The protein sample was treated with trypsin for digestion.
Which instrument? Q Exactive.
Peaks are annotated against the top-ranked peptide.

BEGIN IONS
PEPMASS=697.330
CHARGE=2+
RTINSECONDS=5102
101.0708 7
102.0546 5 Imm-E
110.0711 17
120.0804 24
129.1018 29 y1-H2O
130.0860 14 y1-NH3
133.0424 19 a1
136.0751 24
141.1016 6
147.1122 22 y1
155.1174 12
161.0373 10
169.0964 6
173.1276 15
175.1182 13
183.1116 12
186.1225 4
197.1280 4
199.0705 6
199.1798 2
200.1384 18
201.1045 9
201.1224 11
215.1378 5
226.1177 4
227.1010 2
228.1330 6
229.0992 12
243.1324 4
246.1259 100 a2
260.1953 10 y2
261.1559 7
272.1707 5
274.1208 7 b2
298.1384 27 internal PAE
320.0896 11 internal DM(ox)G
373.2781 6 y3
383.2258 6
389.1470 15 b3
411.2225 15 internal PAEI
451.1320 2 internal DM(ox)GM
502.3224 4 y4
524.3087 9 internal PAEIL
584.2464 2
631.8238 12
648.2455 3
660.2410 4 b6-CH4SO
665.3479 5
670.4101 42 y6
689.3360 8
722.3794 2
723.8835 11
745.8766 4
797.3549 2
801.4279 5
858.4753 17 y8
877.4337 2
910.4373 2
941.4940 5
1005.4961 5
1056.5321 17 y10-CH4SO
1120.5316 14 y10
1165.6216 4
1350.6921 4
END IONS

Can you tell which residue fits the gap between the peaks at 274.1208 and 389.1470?
The gap equals 115.0262 and corresponds to aspartate (D), which has a residue mass of 115.0269.

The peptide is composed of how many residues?
Peptide length = 12 residues.

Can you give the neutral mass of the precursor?
1392.645 Da, which is the difference m/z − 1.00728 multiplied by 2.

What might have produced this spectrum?
C(cam)IDM(ox)GMPAEILK
Probability correct: 95%
Also possible: -

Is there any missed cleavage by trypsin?
No site was missed.